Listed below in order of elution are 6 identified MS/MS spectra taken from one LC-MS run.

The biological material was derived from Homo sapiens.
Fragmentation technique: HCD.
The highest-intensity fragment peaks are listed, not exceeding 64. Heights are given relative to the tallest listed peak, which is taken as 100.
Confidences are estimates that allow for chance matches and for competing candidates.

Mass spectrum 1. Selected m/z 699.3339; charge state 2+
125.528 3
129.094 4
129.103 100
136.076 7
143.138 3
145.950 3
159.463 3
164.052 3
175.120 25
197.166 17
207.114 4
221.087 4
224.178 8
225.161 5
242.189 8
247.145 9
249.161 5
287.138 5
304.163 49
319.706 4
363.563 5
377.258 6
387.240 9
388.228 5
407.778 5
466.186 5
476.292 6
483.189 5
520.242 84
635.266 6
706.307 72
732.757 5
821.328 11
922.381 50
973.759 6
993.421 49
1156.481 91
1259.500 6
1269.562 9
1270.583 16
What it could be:
* KLYATDADSEER (0.99)
Formula: C58H92N16O24
Mass error: +4.4 ppm
Bond coverage: 10 of 11
Protein match: Protocadherin-20 (PCDH20, Q8N6Y1)
Position in protein: 556-567
Species: Homo sapiens
Annotated peaks: {"y(1)+ +R": 175.12, "y(2)+ +E": 304.16, "y(4)+ +SE": 520.24, "y(5)+ +D": 635.27, "y(6)+ +A": 706.31, "y(7)+ +D": 821.33, "y(8)+ +T": 922.38, "y(9)+ +A": 993.42, "y(10)+ +Y": 1156.48, "y(11)+ +L": 1269.56, "b(2)+ +KL": 242.19, "b(4)+ +YA": 476.29, "y(2)-NH3+": 287.14, "b(2)-H2O+": 224.18, "b(2)-NH3+": 225.16, "b(3)-H2O+": 387.24, "b(3)-NH3+": 388.23, "a(3)+": 377.26, "imm(Y)": 136.08}

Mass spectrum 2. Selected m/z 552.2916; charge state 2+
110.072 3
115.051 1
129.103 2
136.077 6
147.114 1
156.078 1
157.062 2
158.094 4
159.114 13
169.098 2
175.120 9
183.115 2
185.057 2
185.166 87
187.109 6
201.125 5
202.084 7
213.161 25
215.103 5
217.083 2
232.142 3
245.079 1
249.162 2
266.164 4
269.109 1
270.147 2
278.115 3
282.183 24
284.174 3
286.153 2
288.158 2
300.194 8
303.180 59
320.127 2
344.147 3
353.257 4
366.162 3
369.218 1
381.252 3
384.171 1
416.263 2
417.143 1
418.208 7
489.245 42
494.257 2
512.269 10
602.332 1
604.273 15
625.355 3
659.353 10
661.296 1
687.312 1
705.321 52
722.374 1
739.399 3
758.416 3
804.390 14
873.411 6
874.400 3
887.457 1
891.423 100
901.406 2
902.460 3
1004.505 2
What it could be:
* VISVTDADAGR (0.99)
Formula: C45H78N14O18
Mass error: +6.2 ppm
Bond coverage: 10 of 10
Protein match: Protocadherin-20 (PCDH20, Q8N6Y1)
Position in protein: 660-670
Species: Homo sapiens
Annotated peaks: {"y(1)+ +R": 175.12, "y(2)+ +G": 232.14, "y(3)+ +A": 303.18, "y(4)+ +D": 418.21, "y(5)+ +A": 489.25, "y(6)+ +D": 604.27, "y(7)+ +T": 705.32, "y(8)+ +V": 804.39, "y(9)+ +S": 891.42, "y(10)+ +I": 1004.51, "b(2)+ +VI": 213.16, "b(3)+ +S": 300.19, "y(1)-NH3+": 158.09, "y(3)-NH3+": 286.15, "y(7)-H2O+": 687.31, "y(9)-H2O+": 873.41, "y(9)-NH3+": 874.40, "b(3)-H2O+": 282.18, "b(4)-H2O+": 381.25, "a(2)+": 185.17, "internal-SV-CO": 159.11, "internal-SV-H2O": 169.10, "internal-IS-H2O": 183.12, "internal-SV": 187.11, "internal-IS": 201.13, "internal-TD": 217.08, "internal-SVT-H2O": 270.15, "internal-SVT": 288.16}

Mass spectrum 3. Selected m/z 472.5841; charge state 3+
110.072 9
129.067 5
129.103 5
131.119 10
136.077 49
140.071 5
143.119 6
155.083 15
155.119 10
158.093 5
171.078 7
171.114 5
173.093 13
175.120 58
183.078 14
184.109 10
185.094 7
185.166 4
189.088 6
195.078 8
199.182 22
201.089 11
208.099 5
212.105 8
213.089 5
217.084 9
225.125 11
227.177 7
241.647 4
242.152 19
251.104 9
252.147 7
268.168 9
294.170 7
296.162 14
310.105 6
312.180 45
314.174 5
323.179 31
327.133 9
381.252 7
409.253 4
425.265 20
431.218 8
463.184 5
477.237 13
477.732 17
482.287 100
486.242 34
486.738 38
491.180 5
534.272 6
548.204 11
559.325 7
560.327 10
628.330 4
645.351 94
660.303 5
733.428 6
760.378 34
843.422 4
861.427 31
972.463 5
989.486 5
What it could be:
* EALLQTDYGLHR (0.99)
Formula: C62H98N18O20
Mass error: +7.0 ppm
Bond coverage: 10 of 11
Protein match: Protocadherin-20 (PCDH20, Q8N6Y1)
Position in protein: 808-819
Species: Homo sapiens
Annotated peaks: {"y(1)+ +R": 175.12, "y(2)+ +H": 312.18, "y(3)+ +L": 425.27, "y(4)+ +G": 482.29, "y(4)++": 241.65, "y(5)+ +Y": 645.35, "y(5)++": 323.18, "y(6)+ +D": 760.38, "y(7)+ +T": 861.43, "y(7)++": 431.22, "y(8)+ +Q": 989.49, "b(2)+ +EA": 201.09, "b(3)+ +L": 314.17, "y(1)-NH3+": 158.09, "y(2)-H2O+": 294.17, "y(5)-NH3+": 628.33, "y(7)-H2O+": 843.42, "y(8)-NH3+": 972.46, "y(8)-H2O++": 486.24, "y(8)-NH3++": 486.74, "b(2)-H2O+": 183.08, "b(3)-H2O+": 296.16, "a(2)+": 173.09, "internal-GL-CO": 143.12, "internal-GL": 171.11, "internal-TD-CO": 189.09, "internal-LL-CO": 199.18, "internal-TD": 217.08, "internal-LL": 227.18, "internal-LQ": 242.15, "imm(H)": 110.07, "imm(Y)": 136.08}

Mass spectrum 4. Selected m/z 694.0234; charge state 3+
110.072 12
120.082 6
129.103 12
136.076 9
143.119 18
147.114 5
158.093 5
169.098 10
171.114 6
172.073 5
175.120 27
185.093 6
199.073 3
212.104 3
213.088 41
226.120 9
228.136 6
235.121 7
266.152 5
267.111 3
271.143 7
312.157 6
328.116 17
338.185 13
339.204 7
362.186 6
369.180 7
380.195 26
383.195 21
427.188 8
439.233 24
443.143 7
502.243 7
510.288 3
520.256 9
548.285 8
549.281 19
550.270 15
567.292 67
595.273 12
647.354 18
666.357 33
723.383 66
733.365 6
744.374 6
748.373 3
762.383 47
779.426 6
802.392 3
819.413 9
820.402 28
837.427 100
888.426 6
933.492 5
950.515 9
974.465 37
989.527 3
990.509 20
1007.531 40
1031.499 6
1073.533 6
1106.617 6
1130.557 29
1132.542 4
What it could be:
* IEHPAVDPDVGINGVQTYR (0.99)
Formula: C91H142N26O30
Mass error: +4.7 ppm
Bond coverage: 14 of 18
Protein match: Protocadherin-20 (PCDH20, Q8N6Y1)
Position in protein: 230-248
Species: Homo sapiens
Annotated peaks: {"y(1)+ +R": 175.12, "y(2)+ +Y": 338.19, "y(3)+ +T": 439.23, "y(4)+ +Q": 567.29, "y(5)+ +V": 666.36, "y(6)+ +G": 723.38, "y(7)+ +N": 837.43, "y(8)+ +I": 950.52, "y(9)+ +G": 1007.53, "b(3)+ +IEH": 380.20, "b(5)+ +PA": 548.29, "b(6)+ +V": 647.35, "b(7)+ +D": 762.38, "b(9)+ +PD": 974.47, "b(10)+ +V": 1073.53, "b(11)+ +G": 1130.56, "y(1)-NH3+": 158.09, "y(4)-H2O+": 549.28, "y(4)-NH3+": 550.27, "y(7)-H2O+": 819.41, "y(7)-NH3+": 820.40, "y(8)-NH3+": 933.49, "y(9)-H2O+": 989.53, "y(9)-NH3+": 990.51, "b(3)-H2O+": 362.19, "b(7)-H2O+": 744.37, "internal-AV-CO": 143.12, "internal-PA": 169.10, "internal-AV": 171.11, "internal-NG": 172.07, "internal-DP-CO": 185.09, "internal-DP": 213.09, "internal-IN": 228.14, "internal-HP": 235.12, "internal-EH": 267.11, "internal-NGV": 271.14, "internal-VDP": 312.16, "internal-DPD": 328.12, "internal-PDVG": 369.18, "internal-PAVD": 383.20, "internal-VDPD": 427.19, "internal-PAVDPD": 595.27, "imm(H)": 110.07, "imm(Y)": 136.08}

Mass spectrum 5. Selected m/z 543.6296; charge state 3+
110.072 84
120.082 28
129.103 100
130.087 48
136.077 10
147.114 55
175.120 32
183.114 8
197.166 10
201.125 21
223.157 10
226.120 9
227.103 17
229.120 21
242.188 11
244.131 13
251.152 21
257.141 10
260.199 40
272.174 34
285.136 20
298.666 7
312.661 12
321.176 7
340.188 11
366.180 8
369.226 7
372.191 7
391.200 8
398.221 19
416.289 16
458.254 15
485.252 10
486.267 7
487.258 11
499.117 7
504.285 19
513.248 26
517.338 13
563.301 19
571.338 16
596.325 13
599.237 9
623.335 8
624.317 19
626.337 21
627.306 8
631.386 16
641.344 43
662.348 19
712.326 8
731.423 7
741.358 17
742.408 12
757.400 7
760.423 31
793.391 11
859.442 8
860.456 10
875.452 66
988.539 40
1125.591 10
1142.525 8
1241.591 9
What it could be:
* KDLFHLDENTGVIK (0.99)
Formula: C73H117N19O23
Mass error: +6.1 ppm
Bond coverage: 10 of 13
Protein match: Protocadherin-20 (PCDH20, Q8N6Y1)
Position in protein: 368-381
Species: Homo sapiens
Annotated peaks: {"y(1)+ +K": 147.11, "y(2)+ +I": 260.20, "y(4)+ +GV": 416.29, "y(5)+ +T": 517.34, "y(6)+ +N": 631.39, "y(7)+ +E": 760.42, "y(8)+ +D": 875.45, "y(9)+ +L": 988.54, "y(10)+ +H": 1125.59, "y(10)++": 563.30, "b(2)+ +KD": 244.13, "b(4)+ +LF": 504.29, "b(5)+ +H": 641.34, "b(5)++": 321.18, "y(1)-H2O+": 129.10, "y(1)-NH3+": 130.09, "y(2)-H2O+": 242.19, "y(7)-H2O+": 742.41, "b(2)-H2O+": 226.12, "b(2)-NH3+": 227.10, "b(3)-NH3+": 340.19, "b(4)-NH3+": 487.26, "b(5)-H2O+": 623.34, "b(5)-NH3+": 624.32, "b(5)-NH3++": 312.66, "internal-DL-CO": 201.13, "internal-HL-CO": 223.16, "internal-DL": 229.12, "internal-HL": 251.15, "internal-FH-CO": 257.14, "internal-FH": 285.14, "internal-HLD": 366.18, "internal-NTGV": 372.19, "internal-LFH": 398.22, "internal-DLFH": 513.25, "imm(H)": 110.07, "imm(F)": 120.08}

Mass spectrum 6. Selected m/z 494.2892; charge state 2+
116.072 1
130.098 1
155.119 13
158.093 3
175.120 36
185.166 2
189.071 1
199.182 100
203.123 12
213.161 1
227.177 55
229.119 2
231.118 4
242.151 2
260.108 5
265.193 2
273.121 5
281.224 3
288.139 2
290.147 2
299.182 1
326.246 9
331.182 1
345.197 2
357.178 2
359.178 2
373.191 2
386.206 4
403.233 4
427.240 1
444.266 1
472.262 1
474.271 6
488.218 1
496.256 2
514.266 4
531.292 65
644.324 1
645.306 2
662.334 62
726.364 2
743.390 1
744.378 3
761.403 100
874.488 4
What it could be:
* LIVMGALDR (0.99)
Formula: C43H78N12O12S
Mass error: +5.6 ppm
Bond coverage: 8 of 8
Protein match: Protocadherin-20 (PCDH20, Q8N6Y1)
Position in protein: 272-280
Species: Homo sapiens
Annotated peaks: {"y(1)+ +R": 175.12, "y(2)+ +D": 290.15, "y(3)+ +L": 403.23, "y(4)+ +A": 474.27, "y(5)+ +G": 531.29, "y(6)+ +M": 662.33, "y(7)+ +V": 761.40, "y(8)+ +I": 874.49, "b(2)+ +LI": 227.18, "b(3)+ +V": 326.25, "y(1)-NH3+": 158.09, "y(2)-NH3+": 273.12, "y(3)-NH3+": 386.21, "y(5)-NH3+": 514.27, "y(6)-H2O+": 644.32, "y(6)-NH3+": 645.31, "y(7)-H2O+": 743.39, "y(7)-NH3+": 744.38, "a(2)+": 199.18, "internal-IV-CO": 185.17, "internal-MG": 189.07, "internal-VM-CO": 203.12, "internal-IV": 213.16, "internal-LD": 229.12, "internal-VM": 231.12, "internal-GAL": 242.15, "internal-MGA": 260.11, "internal-VMG": 288.14, "internal-GALD": 357.18, "internal-VMGA": 359.18, "internal-MGAL": 373.19}